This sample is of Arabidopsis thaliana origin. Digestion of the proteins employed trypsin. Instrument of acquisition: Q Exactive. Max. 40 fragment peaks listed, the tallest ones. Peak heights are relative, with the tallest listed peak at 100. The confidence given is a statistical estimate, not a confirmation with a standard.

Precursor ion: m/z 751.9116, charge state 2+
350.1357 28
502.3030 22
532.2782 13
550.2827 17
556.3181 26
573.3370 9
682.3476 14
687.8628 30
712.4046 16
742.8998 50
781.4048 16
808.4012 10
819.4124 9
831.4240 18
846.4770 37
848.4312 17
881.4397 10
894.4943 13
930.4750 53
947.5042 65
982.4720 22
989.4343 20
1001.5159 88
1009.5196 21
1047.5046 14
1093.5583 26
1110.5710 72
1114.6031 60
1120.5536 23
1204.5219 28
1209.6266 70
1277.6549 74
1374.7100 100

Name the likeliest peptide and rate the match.
KPYIASMGVYVFK
ID confidence: secure

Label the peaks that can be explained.
b4	502.3030
internal-PYIAS	532.2782
y4	556.3181
b5	573.3370
y12^2	687.8628
y6	712.4046
precursor-18^2	742.8998
b8	848.4312
y8	930.4750
b9	947.5042
y9	1001.5159
b10-17	1093.5583
b10	1110.5710
y10	1114.6031
b11	1209.6266
y11	1277.6549
y12	1374.7100

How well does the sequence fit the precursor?
The m/z calculates to 751.9074, so the error is +5.5 ppm.

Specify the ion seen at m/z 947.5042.
Identity of m/z 947.5042: b9 - the first 9 residues (KPYIASMGV), charge 1+.